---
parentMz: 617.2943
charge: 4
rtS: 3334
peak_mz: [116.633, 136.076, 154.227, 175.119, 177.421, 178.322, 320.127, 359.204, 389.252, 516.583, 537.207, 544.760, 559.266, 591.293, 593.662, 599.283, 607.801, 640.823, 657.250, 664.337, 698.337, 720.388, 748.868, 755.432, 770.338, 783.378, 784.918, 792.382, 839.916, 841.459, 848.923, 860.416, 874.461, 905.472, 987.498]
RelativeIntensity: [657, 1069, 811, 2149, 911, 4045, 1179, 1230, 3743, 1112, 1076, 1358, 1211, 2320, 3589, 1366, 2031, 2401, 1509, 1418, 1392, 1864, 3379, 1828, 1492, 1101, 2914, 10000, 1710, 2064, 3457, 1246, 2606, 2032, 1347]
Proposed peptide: TM[Oxidation]ASSYLLSTDVGHSVHPGFTDK - strong, 90%
Molecular formula: C107H164N28O37S | Calculated mass: 2465.1533 Da | Bonds covered: 10 of 22 | Order taken from the database: T1-A3, S4-Y6, G13-H14, S15-H17, P18-K23
Ion assignments:
ion	m/z
y6+	664.337
y9+	987.498
y11++	591.293
y12++	640.823
y13++	698.337
y14++	748.868
y15++	792.382
y16++	848.923
y17++	905.472
b3+	320.127
b6+	657.250
b7+	770.338
y7-H2O+	783.378
y16-H2O++	839.916
Y immonium	136.076

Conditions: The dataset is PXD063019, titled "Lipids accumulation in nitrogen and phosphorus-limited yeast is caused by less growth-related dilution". Species in the dataset: Yarrowia lipolytica and Rhodotorula toruloides. The digesting enzyme was trypsin. Fragmentation method: HCD.